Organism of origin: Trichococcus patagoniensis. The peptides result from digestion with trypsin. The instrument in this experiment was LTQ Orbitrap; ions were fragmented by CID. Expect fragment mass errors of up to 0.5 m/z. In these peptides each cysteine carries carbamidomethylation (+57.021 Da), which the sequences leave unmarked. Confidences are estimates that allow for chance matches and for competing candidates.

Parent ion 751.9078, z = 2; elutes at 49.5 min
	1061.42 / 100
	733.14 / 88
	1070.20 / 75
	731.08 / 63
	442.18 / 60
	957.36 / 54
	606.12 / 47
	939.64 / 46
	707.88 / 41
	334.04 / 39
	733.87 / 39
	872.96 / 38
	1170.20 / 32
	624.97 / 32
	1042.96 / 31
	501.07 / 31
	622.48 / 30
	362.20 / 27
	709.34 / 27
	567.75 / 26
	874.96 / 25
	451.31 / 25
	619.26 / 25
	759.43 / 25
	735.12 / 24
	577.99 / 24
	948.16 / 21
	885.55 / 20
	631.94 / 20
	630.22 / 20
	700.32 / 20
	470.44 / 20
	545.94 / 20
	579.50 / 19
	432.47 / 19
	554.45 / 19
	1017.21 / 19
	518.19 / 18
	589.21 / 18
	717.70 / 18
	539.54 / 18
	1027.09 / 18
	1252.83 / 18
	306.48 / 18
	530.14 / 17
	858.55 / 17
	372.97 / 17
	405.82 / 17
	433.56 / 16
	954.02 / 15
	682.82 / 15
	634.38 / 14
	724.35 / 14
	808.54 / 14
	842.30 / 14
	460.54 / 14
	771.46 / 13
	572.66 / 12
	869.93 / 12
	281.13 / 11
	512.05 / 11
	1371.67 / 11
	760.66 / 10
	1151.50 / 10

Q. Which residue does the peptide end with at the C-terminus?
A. Residue: arginine (R).

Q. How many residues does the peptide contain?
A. 13 residues.

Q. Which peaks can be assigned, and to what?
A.
334.04 → b2
442.18 → y4
518.19 → a4
771.46 → y7
842.30 → y8
957.36 → y9
1061.42 → b9
1151.50 → y11-18

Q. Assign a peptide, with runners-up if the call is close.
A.
* WFVIDATDIPLGR (prob. 0.99)

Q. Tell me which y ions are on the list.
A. y4, y7, y8 and y9.

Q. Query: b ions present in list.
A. b2 and b9.

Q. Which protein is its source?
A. Large ribosomal subunit protein uL13 (rplM, A0A2T5IHD5), residues 16 to 28.